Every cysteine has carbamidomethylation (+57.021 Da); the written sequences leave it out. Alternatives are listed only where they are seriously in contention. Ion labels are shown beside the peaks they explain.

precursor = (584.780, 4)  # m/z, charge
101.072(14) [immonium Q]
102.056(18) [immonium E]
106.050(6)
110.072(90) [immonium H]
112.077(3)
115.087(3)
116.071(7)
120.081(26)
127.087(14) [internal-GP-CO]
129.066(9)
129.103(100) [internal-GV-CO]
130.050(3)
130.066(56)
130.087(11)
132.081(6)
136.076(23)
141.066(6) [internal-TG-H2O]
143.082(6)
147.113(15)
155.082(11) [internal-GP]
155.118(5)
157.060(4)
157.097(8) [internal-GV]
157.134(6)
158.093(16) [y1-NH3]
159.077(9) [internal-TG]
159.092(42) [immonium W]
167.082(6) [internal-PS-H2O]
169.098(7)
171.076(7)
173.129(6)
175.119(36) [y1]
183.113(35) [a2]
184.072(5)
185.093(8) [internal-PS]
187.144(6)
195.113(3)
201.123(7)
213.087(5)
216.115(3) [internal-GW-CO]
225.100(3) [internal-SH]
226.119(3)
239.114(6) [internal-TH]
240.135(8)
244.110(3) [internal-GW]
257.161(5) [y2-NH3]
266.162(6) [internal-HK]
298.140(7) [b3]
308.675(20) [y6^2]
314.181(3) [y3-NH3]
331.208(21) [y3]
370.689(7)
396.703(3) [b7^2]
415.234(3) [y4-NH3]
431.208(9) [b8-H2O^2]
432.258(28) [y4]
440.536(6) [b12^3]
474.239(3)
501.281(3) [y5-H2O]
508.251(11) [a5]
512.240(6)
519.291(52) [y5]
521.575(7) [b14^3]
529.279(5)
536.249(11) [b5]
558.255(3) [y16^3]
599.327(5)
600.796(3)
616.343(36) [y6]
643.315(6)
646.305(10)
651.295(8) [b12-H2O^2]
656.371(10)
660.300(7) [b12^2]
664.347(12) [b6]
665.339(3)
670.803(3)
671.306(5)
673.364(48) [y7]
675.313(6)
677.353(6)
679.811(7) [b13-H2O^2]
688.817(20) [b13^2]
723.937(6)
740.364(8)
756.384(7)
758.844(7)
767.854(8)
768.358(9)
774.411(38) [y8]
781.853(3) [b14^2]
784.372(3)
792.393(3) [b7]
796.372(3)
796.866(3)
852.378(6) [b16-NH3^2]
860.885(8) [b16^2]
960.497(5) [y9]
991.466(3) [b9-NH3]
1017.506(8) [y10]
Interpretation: (-17.03)-QVSTHKQSESSHGWTGPSTGVR
Posterior probability: 0.99
Chemical formula: C98H150N32O35 | Monoisotopic mass: 2335.0941 Da | Share of listed intensity explained: 69% | Cleavages seen: 13 of 21 | Protein's organism: Homo sapiens | Neutral mass: 2335.091 Da

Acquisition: The sample is from Homo sapiens. The spectra were recorded with HCD fragmentation.